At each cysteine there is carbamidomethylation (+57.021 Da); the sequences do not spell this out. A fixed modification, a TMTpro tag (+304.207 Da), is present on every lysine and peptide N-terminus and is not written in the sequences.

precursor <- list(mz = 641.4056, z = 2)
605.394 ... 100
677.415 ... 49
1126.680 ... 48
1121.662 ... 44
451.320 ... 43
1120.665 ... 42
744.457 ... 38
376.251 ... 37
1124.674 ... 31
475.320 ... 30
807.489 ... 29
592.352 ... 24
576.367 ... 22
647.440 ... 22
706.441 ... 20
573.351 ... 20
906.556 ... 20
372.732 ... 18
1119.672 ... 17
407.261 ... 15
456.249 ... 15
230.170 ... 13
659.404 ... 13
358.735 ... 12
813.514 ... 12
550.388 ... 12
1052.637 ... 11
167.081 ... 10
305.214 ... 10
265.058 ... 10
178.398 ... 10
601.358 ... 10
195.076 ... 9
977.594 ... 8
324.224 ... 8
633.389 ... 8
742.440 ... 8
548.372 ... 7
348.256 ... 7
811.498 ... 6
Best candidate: AVTTPGK (confidence 0.99)
Modified residues: only the fixed ones
Molecular formula: C45[13C]14H102N10[15N]4O16
Precursor mass error: +1.3 ppm
Cleavages seen: 5 of 6
Peaks accounted for:
intact tag	305.21
a1	348.26
b1	376.25
y1	451.32
b2	475.32
a3	548.37
b3	576.37
y3	605.39
b4-H2O	659.40
b4	677.42
y4	706.44
y5	807.49
y6	906.56

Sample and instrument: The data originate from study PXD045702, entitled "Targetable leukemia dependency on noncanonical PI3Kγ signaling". Source species: Homo sapiens. Experimental condition: extract: phosphopeptide enrichment (Fe-NTA). Proteins were subjected to digestion with trypsin. Measured on Orbitrap Fusion Lumos (HCD).